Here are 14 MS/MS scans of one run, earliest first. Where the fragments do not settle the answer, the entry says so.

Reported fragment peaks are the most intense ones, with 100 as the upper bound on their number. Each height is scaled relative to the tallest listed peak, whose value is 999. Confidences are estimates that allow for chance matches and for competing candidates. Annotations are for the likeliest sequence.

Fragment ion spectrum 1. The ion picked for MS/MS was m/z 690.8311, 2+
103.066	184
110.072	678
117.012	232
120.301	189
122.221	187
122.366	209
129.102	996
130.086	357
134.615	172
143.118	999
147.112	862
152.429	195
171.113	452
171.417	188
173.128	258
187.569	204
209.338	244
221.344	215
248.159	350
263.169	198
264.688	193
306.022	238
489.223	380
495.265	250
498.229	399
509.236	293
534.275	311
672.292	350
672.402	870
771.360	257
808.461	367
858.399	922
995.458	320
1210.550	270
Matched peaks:
147.112 → y1
248.159 → y2
509.236 → y4
672.292 → y5
771.360 → y6
858.399 → y7
995.458 → y8
498.229 → y8++
1210.550 → y10
171.113 → b2
129.102 → y1-H2O
130.086 → y1-NH3
489.223 → y8-H2O++
143.118 → a2
110.072 → H immonium
Top candidate: AVTNHSVYC[+71.0371]STK, 0.75

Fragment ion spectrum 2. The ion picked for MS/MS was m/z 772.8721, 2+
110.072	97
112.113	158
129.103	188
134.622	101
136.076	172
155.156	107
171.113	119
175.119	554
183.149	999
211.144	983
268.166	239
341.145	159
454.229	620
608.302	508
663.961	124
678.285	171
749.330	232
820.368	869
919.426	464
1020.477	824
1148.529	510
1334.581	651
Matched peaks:
175.119 → y1
678.285 → y5
749.330 → y6
820.368 → y7
919.426 → y8
1020.477 → y9
1148.529 → y11
1334.581 → y13
211.144 → b2
268.166 → b3
454.229 → b5
608.302 → b7-H2O
112.113 → a1
183.149 → a2
171.113 → internal-VA
Top candidate: [+26.0157]-LAGEGATVAAC[+57.0215]DLDR, 0.85
Theoretical neutral mass: 1543.7301 Da
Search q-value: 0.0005
Organism: Homo sapiens

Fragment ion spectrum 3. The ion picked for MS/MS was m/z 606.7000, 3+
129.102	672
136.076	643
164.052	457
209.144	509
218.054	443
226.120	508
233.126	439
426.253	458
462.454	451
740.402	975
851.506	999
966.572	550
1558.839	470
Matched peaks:
851.506 → y8
426.253 → y8++
740.402 → b7
966.572 → b9
Top candidate: ARALAQEILPQAPIAVR selected as M+1, 0.60

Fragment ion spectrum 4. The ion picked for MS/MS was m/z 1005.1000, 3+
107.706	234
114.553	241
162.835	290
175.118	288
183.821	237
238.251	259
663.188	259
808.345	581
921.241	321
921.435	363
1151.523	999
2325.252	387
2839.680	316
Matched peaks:
921.435 → y8
808.345 → b7
1151.523 → b10
Top candidate: AATQC[+57.0215]EFSKQEFMDGMTELGC[+57.0215]DSIEK selected as M+1, 0.60

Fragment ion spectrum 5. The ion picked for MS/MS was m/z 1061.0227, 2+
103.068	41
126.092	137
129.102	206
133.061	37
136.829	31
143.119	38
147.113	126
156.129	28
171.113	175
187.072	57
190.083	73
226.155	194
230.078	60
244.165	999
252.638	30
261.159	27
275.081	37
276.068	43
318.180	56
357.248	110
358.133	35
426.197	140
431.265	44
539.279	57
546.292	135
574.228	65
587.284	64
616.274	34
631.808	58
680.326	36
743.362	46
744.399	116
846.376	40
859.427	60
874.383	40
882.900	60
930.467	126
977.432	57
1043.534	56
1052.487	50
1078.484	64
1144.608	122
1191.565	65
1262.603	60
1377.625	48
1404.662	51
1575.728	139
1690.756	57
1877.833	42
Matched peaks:
147.113 → y1
244.165 → y2
357.248 → y3
744.399 → y6
859.427 → y7
930.467 → y8
1144.608 → y10
1404.662 → y12
1575.728 → y14
1690.756 → y15
171.113 → b1
318.180 → b2
431.265 → b3
546.292 → b4
977.432 → b8
1078.484 → b9
1191.565 → b10
1262.603 → b11
631.808 → b11++
1377.625 → b12
882.900 → b15++
129.102 → y1-H2O
226.155 → y2-H2O
587.284 → b10-H2O++
680.326 → b12-H2O++
874.383 → b15-NH3++
143.119 → a1
1052.487 → precursor-NH3++
187.072 → internal-AD
261.159 → internal-FL
275.081 → internal-C[+57.0215]N
Top candidate: [+42.0106]-KFLDGNEMTLADC[+57.0215]NLLPK, 0.90
Theoretical neutral mass: 2120.0282 Da
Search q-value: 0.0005
Organism: Homo sapiens

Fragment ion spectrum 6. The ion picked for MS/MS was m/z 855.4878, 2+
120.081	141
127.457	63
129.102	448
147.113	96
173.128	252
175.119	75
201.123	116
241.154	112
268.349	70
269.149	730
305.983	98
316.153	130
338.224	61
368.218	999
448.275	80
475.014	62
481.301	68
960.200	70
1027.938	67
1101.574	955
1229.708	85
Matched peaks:
147.113 → y1
448.275 → y4
1101.574 → y11
269.149 → b2
368.218 → b3
481.301 → b4
129.102 → y1-H2O
241.154 → a2
Top candidate: [+26.0157]-IEVIKPGDLGVDLTSK, 0.40

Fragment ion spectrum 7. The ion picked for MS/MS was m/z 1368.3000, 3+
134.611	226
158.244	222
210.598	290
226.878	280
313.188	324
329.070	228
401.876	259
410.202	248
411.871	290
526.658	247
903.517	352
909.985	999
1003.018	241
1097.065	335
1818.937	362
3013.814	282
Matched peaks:
903.517 → y8
909.985 → y17++
1003.018 → y18++
313.188 → b3
410.202 → b4-H2O
Top candidate: QAIDDDC[+57.0215]NQTGQM[+15.9949]TAGFLDWPQGTFASQVTLEGDKLK selected as M+1, 0.45; or QAIDDDC[+57.0215]N[+0.9840]QTGQM[+15.9949]TAGFLDWPQGTFASQVTLEGDKLK, 0.05
The extra dalton could be deamidation or an isotope peak.

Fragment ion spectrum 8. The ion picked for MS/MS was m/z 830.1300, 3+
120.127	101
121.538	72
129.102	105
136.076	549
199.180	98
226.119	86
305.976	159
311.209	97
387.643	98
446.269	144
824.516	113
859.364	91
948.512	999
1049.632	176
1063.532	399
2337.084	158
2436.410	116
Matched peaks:
446.269 → y4
948.512 → y8
1063.532 → y9
824.516 → b7
1049.632 → b10
199.180 → a2
136.076 → Y immonium
Top candidate: LLIKQDIPAGLYVDPYELASLR selected as M+1, 0.60

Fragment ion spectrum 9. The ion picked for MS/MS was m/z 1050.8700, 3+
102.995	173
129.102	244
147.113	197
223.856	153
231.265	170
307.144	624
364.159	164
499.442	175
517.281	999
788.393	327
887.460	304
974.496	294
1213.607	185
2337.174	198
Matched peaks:
147.113 → y1
307.144 → y2
517.281 → y4
788.393 → b8
887.460 → b9
974.496 → b10
129.102 → y1-H2O
1213.607 → y10-H2O
Top candidate: ATMDAGKLVSDEM[+15.9949]VVELIEKNLETPLC[+57.0215]K selected as M+1, 0.60

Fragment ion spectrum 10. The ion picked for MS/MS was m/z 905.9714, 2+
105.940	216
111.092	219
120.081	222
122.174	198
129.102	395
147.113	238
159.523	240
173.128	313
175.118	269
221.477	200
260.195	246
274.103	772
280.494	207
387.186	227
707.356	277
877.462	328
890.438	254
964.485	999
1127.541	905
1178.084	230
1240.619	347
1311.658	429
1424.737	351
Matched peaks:
175.118 → y1
707.356 → y6
877.462 → y8
964.485 → y9
1127.541 → y10
1240.619 → y11
1311.658 → y12
1424.737 → y13
274.103 → b3
387.186 → b4
Top candidate: TDGILALYSGLSASLC[+71.0371]R, 0.70

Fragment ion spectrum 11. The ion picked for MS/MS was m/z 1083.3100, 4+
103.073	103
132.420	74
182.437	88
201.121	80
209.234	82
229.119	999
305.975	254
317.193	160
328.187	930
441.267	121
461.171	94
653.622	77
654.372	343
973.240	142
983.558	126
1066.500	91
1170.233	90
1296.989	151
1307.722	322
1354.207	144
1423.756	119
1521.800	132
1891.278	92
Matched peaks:
317.193 → y3
983.558 → y9
1307.722 → y12
654.372 → y12++
1296.989 → y35+++
229.119 → b2
328.187 → b3
441.267 → b4
201.121 → a2
Top candidate: VEVLPALTDN[+0.9840]YMYLVIDDETKEAAIVDPVQPQKVVDAAR selected as M+1, 0.35; or VEVLPALTDNYMYLVIDDETKEAAIVDPVQPQKVVDAAR selected as M+2, 0.25
The extra dalton could be deamidation or an isotope peak.

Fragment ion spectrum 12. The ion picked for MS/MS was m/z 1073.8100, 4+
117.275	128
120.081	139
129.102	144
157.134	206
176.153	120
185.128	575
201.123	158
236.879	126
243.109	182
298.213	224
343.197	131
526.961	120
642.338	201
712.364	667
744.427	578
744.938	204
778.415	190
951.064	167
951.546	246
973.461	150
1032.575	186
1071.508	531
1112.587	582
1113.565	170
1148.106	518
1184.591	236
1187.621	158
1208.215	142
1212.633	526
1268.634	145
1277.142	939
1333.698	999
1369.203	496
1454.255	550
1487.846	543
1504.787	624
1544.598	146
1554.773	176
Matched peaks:
1487.846 → y13
744.427 → y13++
1032.575 → y18++
1112.587 → y19++
1148.106 → y20++
1212.633 → y21++
1277.142 → y22++
1333.698 → y23++
1369.203 → y24++
1454.255 → y26++
1504.787 → y27++
185.128 → b2
298.213 → b3
1071.508 → b10
1184.591 → b11
129.102 → y1-H2O
1268.634 → y22-NH3++
157.134 → a2
201.123 → internal-VT
243.109 → internal-NQ
343.197 → internal-QTI
120.081 → F immonium
Top candidate: LAINQGMEVDLVTGLAIEEAC[+57.0215]YAQTIPTKDRLEGLLAFK selected as M+1, 0.85
Theoretical neutral mass: 4290.2280 Da
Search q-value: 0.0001
Organism: Homo sapiens

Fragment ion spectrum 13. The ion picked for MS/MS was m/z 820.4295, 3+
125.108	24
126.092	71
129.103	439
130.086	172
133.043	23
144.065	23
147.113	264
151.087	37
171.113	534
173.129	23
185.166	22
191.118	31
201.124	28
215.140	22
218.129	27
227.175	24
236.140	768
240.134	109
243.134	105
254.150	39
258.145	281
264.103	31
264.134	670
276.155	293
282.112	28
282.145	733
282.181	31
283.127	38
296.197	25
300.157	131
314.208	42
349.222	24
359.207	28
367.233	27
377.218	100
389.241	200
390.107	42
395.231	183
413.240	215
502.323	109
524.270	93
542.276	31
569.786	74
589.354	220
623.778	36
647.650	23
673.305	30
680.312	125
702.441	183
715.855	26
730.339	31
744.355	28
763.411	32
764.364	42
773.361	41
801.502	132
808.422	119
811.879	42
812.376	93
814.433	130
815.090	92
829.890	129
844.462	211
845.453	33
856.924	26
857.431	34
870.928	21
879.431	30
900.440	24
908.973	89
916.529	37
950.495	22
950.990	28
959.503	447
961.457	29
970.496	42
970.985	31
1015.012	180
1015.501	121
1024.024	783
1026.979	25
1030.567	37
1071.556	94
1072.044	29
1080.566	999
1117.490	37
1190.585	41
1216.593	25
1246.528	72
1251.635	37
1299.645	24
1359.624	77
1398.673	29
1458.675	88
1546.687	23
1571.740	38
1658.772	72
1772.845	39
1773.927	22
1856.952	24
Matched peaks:
147.113 → y1
276.155 → y2
389.241 → y3
502.323 → y4
589.354 → y5
702.441 → y6
801.502 → y7
916.529 → y8
1030.567 → y9
844.462 → y14++
908.973 → y15++
959.503 → y16++
1024.024 → y17++
1080.566 → y18++
763.411 → y19+++
300.157 → b2
413.240 → b3
542.276 → b4
1658.772 → b13
829.890 → b13++
879.431 → b14++
129.103 → y1-H2O
130.086 → y1-NH3
258.145 → y2-H2O
950.495 → y16-H2O++
950.990 → y16-NH3++
1015.012 → y17-H2O++
1015.501 → y17-NH3++
1071.556 → y18-H2O++
1072.044 → y18-NH3++
282.145 → b2-H2O
283.127 → b2-NH3
395.231 → b3-H2O
524.270 → b4-H2O
569.786 → b9-H2O++
144.065 → a1
814.433 → precursor-H2O+++
173.129 → internal-LS-CO
201.124 → internal-LS
215.140 → internal-IE-CO
227.175 → internal-LL
243.134 → internal-IE
296.197 → internal-LSL-H2O
314.208 → internal-LSL
390.107 → internal-C[+57.0215]ND
133.043 → C(cam) immonium
Top candidate: [+42.0106]-EKIETELRDIC[+57.0215]NDVLSLLEK, 0.80

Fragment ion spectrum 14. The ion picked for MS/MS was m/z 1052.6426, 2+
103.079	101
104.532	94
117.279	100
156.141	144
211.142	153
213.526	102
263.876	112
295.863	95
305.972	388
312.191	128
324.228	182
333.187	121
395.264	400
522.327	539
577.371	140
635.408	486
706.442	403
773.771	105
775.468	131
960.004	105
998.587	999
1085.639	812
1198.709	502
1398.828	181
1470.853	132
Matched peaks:
333.187 → y3
998.587 → y10
1085.639 → y11
1198.709 → y12
1398.828 → y14
312.191 → b3
522.327 → b5
635.408 → b6
706.442 → b7
775.468 → b8-H2O
211.142 → internal-PL
324.228 → internal-PLL
395.264 → internal-LAPL
Top candidate: [+26.0157]-TLAPLLASLLSPGSVLVLSAR, 0.40

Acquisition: The sample material stems from Homo sapiens. Experimental condition: run type: fraction series; material: kidney cortex biopsy, pooled; fraction: gel slice 18. Proteolysis was carried out with trypsin. Recorded on Q Exactive HF.